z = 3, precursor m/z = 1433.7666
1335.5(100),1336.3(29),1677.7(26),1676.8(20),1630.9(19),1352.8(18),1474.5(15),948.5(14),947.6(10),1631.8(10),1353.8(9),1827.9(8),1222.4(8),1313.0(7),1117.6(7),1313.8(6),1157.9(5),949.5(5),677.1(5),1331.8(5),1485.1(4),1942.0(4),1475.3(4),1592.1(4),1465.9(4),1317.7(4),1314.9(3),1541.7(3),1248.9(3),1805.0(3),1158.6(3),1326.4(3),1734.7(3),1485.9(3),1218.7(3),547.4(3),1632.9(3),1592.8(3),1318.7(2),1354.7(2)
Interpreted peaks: 547.4 is b_2, 677.1 is y_14++, 947.6 is b_6, 948.5 is y_10, 949.5 is y_10 isotope, 1117.6 is b_8, 1157.9 is y_24++, 1158.6 is y_12, 1218.7 is b_9, 1222.4 is y_25++, 1248.9 is b_21++, 1313.0 is b_23++, 1326.4 is y_27-H2O++, 1331.8 is b_10, 1335.5 is y_27++, 1352.8 is y_14, 1353.8 is y_14 isotope, 1465.9 is y_15, 1474.5 is b_26++, 1485.1 is y_30++, 1592.1 is y_32++, 1630.9 is b_13, 1631.8 is b_13 isotope, 1676.8 is y_34++ or b_30++, 1734.7 is y_35++, 1827.9 is y_37++
Potential peptides:
* [TMTpro]-LEVSVDGLTLSPDPEERPGAEGAPLLPPPLPPPSPPGSGR: 90%
Chemical formula: C186[13C]7H309N47[15N]2O61
Share of listed intensity explained: 75%
Source protein: Golgi resident protein GCP60 (ACBD3, Q9H3P7)
Species: Homo sapiens

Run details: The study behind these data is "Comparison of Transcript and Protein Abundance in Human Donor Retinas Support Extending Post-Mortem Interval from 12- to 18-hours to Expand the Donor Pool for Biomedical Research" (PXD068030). The sample is from Homo sapiens. Cleavage enzyme: trypsin. Instrument used: Orbitrap Eclipse. Fragmentation used: CID. Low-resolution MS/MS; allow 0.5 m/z on fragment masses.